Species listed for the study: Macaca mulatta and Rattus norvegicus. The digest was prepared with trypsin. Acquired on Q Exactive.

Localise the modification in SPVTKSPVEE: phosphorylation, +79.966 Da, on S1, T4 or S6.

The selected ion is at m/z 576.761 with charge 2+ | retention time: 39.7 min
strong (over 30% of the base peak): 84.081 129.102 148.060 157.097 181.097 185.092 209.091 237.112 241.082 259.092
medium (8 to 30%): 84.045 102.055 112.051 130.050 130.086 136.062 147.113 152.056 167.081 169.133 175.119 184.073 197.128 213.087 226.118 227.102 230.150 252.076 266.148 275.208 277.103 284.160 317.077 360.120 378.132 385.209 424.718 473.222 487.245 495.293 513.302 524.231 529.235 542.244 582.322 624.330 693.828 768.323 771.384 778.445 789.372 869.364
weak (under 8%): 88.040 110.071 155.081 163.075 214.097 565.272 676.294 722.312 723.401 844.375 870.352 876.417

Localization to S6 is in line with b4 at 385.209, b5 at 513.302 and y6 at 768.323; localization to T4 is not. Supporting ion data: b2 at 185.092, b3 at 284.160 and y7 at 869.364. Fit: S6, not S1. The site is S6: SPVTKS[Phospho]PVEE.

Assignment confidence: near certain, 99%
Ion assignments:
y1	148.06
y2	277.10
y4	473.22
y6	768.32
y7	869.36
b2	185.09
b3	284.16
b4	385.21
b5	513.30
b8	876.42
y1-H2O	130.05
y2-H2O	259.09
y5-H3PO4	542.24
y7-H3PO4	771.38
b2-H2O	167.08
b3-H2O	266.15
b5-H2O	495.29
b6-H3PO4	582.32
b8-H3PO4	778.45
a2	157.10
imm(E-H2O)	84.05
imm(K-NH3)	84.08
imm(E)	102.06